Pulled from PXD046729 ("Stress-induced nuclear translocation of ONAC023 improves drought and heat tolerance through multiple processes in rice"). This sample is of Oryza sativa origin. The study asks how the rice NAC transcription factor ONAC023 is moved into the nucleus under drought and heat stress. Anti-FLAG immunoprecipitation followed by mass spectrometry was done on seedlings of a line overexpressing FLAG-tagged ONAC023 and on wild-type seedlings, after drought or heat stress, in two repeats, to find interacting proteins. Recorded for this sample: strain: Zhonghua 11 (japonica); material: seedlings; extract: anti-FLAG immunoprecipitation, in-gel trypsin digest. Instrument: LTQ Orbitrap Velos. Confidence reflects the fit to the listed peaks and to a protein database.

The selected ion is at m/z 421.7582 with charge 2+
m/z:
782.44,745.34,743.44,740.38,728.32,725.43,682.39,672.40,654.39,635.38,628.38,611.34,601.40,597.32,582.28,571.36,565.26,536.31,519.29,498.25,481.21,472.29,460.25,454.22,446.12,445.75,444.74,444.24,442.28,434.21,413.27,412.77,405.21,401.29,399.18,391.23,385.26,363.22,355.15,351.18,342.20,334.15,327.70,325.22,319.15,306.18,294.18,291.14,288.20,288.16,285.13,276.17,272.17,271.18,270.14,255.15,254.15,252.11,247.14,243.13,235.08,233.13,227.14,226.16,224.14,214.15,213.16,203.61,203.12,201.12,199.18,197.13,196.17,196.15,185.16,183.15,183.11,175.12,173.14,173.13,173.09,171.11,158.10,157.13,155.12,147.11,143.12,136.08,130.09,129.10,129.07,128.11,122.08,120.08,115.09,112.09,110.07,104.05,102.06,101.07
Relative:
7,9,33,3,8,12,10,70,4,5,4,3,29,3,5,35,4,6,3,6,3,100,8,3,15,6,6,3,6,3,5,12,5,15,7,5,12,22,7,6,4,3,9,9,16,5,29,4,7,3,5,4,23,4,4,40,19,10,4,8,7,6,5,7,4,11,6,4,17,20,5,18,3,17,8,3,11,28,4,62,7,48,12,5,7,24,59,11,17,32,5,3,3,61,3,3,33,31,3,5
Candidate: K[Acetyl]AEAILR (confidence 80%); alternatively [Acetyl]-KAEAILR (confidence 20%)
The peaks do not settle the modification site.
Neutral mass: 841.502 Da
Assigned peaks (best match):
y6	672.40
a1	143.12
y1	175.12
y3	401.29
a2	214.15
y6-H2O 2+	327.70
y2	288.20
y2-NH3	271.18
y6-H2O	654.39
b2-H2O	224.14
imm(R-NH3)	112.09
imm(E)	102.06